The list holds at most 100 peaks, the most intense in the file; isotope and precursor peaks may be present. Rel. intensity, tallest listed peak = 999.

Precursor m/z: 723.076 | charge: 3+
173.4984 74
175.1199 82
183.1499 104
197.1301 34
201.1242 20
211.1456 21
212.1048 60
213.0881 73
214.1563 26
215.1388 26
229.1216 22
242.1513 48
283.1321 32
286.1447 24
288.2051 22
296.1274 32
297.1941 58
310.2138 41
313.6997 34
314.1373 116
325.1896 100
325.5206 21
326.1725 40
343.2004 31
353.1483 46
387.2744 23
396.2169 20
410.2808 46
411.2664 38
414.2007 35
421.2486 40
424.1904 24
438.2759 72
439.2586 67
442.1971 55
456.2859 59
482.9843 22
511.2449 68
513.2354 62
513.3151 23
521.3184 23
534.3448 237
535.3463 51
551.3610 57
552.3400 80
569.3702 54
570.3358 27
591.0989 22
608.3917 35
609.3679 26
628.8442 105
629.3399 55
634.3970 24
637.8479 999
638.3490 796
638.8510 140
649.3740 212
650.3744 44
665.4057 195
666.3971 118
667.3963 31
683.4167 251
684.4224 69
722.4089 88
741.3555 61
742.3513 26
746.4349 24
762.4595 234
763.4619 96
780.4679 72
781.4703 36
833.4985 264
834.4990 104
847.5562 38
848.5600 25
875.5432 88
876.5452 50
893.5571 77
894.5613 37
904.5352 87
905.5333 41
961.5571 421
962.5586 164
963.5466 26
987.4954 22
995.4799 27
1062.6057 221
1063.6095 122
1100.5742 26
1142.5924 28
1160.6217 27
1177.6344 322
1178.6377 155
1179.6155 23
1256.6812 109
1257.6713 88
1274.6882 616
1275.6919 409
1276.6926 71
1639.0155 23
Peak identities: 175.1199 is y1 +R; 288.2051 is y2 +L; 387.2744 is y3 +V; 534.3448 is y4 +F; 649.3740 is y5 +D; 325.1896 is y5^2+; 762.4595 is y6 +L; 833.4985 is y7 +A; 904.5352 is y8 +A; 961.5571 is y9 +G; 1062.6057 is y10 +T; 1177.6344 is y11 +N[Deamidated]; 1274.6882 is y12 +P; 637.8479 is y12^2+; 963.5466 is y19^2+; 242.1513 is b2 +QL; 343.2004 is b3 +T; 456.2859 is b4 +L; 569.3702 is b5 +L; 683.4167 is b7 +GG; 780.4679 is b8 +P; 893.5571 is b9 +I; 1256.6812 is y12-H2O; 628.8442 is y12-H2O^2+; 326.1725 is b3-NH3; 438.2759 is b4-H2O; 439.2586 is b4-NH3; 551.3610 is b5-H2O; 552.3400 is b5-NH3; 609.3679 is b6-NH3; 665.4057 is b7-H2O; 875.5432 is b9-H2O; 214.1563 is a2; 183.1499 is int PI-CO; 201.1242 is int LD-CO; 211.1456 is int PI; 212.1048 is int GGP; 213.0881 is int PN[Deamidated]; 229.1216 is int LD; 296.1274 is int PN[Deamidated]T-H2O; 314.1373 is int PN[Deamidated]T; 442.1971 is int PN[Deamidated]TGA; 513.2354 is int PN[Deamidated]TGAA; 535.3463 is y4 isotope; 629.3399 is y12-H2O^2+ isotope; 638.3490 is y12^2+ isotope; 638.8510 is y12^2+ 2nd isotope; 650.3744 is y5 isotope; 684.4224 is b7 isotope; 763.4619 is y6 isotope; 781.4703 is b8 isotope; 834.4990 is y7 isotope; 876.5452 is b9-H2O isotope; 894.5613 is b9 isotope; 905.5333 is y8 isotope; 962.5586 is y9 isotope; 1063.6095 is y10 isotope; 1178.6377 is y11 isotope; 1275.6919 is y12 isotope; 1276.6926 is y12 2nd isotope
Likeliest peptide: QLTLLGGPIPN[Deamidated]TGAALDFVLR
Match probability: 99%
Molecular formula: C99H163N25O29; Monoisotopic mass: 2166.2049 Da; Cleavages seen: 18 of 20; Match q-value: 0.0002; Neutral mass: 2166.206 Da; Residues whose order the peaks leave open: Q1-L2

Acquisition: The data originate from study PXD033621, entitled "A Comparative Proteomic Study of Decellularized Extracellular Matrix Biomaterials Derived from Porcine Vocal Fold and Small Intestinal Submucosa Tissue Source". Derived from Sus scrofa. Recorded for this sample: material: small intestinal submucosa; treatment: decellularized (commercial). Proteins were subjected to digestion with trypsin. Source instrument: Orbitrap Fusion.